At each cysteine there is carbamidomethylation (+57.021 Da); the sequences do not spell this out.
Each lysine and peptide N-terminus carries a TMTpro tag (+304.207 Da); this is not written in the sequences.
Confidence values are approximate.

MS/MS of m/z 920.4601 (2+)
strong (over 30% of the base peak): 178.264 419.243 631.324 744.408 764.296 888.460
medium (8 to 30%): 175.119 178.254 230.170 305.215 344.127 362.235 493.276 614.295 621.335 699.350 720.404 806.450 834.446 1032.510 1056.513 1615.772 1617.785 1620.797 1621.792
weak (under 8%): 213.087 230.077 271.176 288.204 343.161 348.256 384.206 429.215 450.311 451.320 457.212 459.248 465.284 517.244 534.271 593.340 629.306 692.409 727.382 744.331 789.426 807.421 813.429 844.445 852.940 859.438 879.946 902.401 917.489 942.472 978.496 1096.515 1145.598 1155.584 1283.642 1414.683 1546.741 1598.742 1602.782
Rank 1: GMQVNM[+15.9949]DIPDMLR, 99%
Mods: oxidation on M6
Theoretical neutral mass: 1838.9014 Da
Matched intensity: 66%
Backbone bonds with an ion: 12 of 12
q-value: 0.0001
Protein: Nebulette (Nebl, B7ZCI2)
Protein's organism: Mus musculus
Measured neutral mass: 1838.906 Da
Order taken from the database: none
Peak identities:
y1: 175.119
internal-PD: 213.087
y2-NH3: 271.176
y2: 288.204
tag ion: 305.215
internal-PDM: 344.127
b1: 362.235
y3: 419.243
internal-IPDM: 457.212
a2: 465.284
b2: 493.276
y4-NH3: 517.244
y4: 534.271
a3: 593.340
y5-NH3: 614.295
b3: 621.335
y5: 631.324
a4: 692.409
b4: 720.404
y6-NH3: 727.382
y6: 744.408
a5: 806.450
b5: 834.446
y7: 859.438
parent-CH4SO++: 888.460
b6-CH4SO: 917.489
y8-CH4SO: 942.472
b7-CH4SO: 1032.510
y9-CH4SO: 1056.513
b7: 1096.515
b8-CH4SO: 1145.598
y10-CH4SO: 1155.584
y11-CH4SO: 1283.642
y12-CH4SO: 1414.683

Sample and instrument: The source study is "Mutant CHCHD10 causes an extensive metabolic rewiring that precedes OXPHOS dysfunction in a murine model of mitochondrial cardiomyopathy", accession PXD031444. Taxonomy: Mus musculus. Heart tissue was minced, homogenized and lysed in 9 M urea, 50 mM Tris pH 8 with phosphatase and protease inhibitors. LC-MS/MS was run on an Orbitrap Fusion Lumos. Conditions of this sample: material: heart. Peptides were produced with trypsin as the protease. Acquisition: HCD on Orbitrap Fusion Lumos.